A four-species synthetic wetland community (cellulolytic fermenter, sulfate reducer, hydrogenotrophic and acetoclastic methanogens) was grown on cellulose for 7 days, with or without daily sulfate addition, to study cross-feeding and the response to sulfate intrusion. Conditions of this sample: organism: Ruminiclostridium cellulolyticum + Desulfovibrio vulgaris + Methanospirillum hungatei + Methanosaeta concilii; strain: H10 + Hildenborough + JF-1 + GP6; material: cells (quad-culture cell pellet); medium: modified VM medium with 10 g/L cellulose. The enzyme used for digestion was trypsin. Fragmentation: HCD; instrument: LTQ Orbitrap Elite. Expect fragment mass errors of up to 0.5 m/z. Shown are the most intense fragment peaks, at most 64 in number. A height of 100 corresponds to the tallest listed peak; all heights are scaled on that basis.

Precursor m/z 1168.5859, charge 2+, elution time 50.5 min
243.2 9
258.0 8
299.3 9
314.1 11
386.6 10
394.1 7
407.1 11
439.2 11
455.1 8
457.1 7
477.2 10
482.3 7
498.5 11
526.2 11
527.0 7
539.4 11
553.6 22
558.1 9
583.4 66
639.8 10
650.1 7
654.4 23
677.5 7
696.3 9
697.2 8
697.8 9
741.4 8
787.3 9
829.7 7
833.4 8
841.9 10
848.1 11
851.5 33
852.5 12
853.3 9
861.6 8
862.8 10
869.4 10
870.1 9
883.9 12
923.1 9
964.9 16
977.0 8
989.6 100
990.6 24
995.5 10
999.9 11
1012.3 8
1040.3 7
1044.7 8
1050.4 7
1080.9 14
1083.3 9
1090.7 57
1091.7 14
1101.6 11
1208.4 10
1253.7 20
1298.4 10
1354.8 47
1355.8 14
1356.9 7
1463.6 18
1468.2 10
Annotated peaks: y(9)+ (989.6) | y(10)+ +T (1090.7) | y(11)+ +Y (1253.7) | y(12)+ +T (1354.8) | y(15)++ +NTI (841.9) | b(4)+ (455.1) | b(5)+ +A (526.2) | b(6)+ +G (583.4) | b(7)+ +A (654.4) | b(9)+ +NT (869.4) | y(6)-NH3+ (677.5) | b(9)-H2O+ (851.5) | y(9)+ isotope (990.6) | y(10)+ isotope (1091.7) | y(12)+ isotope (1355.8)
Leading candidate: (pyro)-QTIEAGANTITYTPPTSAELFK
Est. probability: 90%
Modifications: cyclisation to pyroglutamate on the N-terminus; Calculated monoisotopic mass: 2335.1584 Da; Precursor mass error: -0.5 ppm; Matched intensity: 48%; Bond coverage: 9 of 21; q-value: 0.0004; Protein: Hydrolase (Ccel_2433, B8I5M7); Location: 188-209; Organism: Ruminiclostridium cellulolyticum; Measured neutral mass: 2335.157 Da